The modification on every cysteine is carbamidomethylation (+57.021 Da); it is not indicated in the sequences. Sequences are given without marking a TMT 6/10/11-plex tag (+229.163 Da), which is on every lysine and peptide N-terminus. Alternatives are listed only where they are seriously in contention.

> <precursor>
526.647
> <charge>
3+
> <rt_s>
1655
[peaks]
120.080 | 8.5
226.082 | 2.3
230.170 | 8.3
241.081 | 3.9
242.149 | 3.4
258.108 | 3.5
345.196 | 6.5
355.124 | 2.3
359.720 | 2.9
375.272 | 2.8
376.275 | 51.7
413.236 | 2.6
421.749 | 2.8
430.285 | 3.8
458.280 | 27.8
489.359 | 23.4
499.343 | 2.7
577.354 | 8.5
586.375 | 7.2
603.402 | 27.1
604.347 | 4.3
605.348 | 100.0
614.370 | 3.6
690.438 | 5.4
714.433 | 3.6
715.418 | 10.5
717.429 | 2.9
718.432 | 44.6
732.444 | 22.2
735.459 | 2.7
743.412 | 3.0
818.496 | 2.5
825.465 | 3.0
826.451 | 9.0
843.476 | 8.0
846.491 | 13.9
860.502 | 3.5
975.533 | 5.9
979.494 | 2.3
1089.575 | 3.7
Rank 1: DLFLQENLK (prob. 99%)
Chemical formula: C67[13C]8H122N14[15N]2O20; Matched intensity: 89%; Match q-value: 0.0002; Order taken from the database: none
Assigned peaks: 120.080 = imm F; 230.170 = tag ion; 242.149 = internal-LQ; 258.108 = internal-QE; 345.196 = b1; 376.275 = y1; 421.749 = y5-H2O 2+; 430.285 = a2; 458.280 = b2; 489.359 = y2; 577.354 = a3; 586.375 = y3-NH3; 603.402 = y3; 605.348 = b3; 690.438 = a4; 714.433 = y4-H2O; 715.418 = y4-NH3; 718.432 = b4; 732.444 = y4; 818.496 = a5; 843.476 = y5-NH3; 846.491 = b5; 860.502 = y5; 975.533 = b6; 1089.575 = b7

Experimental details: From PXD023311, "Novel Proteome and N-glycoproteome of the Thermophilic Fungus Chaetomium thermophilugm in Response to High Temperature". Derived from Thermochaetoides thermophila. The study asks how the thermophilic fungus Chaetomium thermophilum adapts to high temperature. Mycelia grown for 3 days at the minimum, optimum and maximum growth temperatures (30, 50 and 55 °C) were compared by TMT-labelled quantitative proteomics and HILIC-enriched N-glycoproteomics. Recorded for this sample: strain: CGMCC 3.17990; material: mycelium; medium: CCM medium; time: 3 days growth; temperature: 30, 50 and 55 °C mixed in one TMT set; fraction: 3. The proteins had been digested by trypsin. Acquired on Q Exactive Plus with HCD.